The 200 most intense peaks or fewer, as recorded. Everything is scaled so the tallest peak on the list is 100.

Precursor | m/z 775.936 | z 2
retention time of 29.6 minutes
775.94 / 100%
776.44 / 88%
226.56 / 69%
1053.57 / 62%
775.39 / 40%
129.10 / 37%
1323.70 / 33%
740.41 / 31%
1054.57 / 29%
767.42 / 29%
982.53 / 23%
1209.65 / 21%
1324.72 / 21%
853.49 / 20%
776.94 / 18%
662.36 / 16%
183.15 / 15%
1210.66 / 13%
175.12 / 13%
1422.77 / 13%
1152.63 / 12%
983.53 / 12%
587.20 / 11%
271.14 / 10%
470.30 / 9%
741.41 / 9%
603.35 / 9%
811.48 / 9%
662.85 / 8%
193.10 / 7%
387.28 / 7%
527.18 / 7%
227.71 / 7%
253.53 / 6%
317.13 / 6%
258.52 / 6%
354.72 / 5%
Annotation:
- 175.12: y1 +R
- 387.28: y3 +LV
- 603.35: y5 +SE
- 740.41: y6 +H
- 853.49: y7 +L
- 982.53: y8 +E
- 1053.57: y9 +A
- 1152.63: y10 +V
- 1209.65: y11 +G
- 1323.70: y12 +N
- 662.36: y12^2+
- 1422.77: y13 +V
- 811.48: b8
- 767.42: parent-NH3^2+
- 775.94: parent^2+
- 271.14: VNG internal
- 741.41: y6 M+1
- 776.44: parent^2+ M+1
- 776.94: parent^2+ M+2
- 983.53: y8 M+1
- 1054.57: y9 M+1
- 1210.66: y11 M+1
Peptide: KVNGVAELHSELVR - near certain
Molecular formula: C67H115N21O21
Monoisotopic mass: 1549.8576 Da
Cleavages seen: 11 of 13
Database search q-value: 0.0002
Measured neutral mass: 1549.857 Da

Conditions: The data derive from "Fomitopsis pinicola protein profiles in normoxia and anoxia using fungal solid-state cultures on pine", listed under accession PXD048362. Sample source (organism): Fomitopsis pinicola. Proteins were proteolysed with trypsin. Spectra from Orbitrap Exploris 480.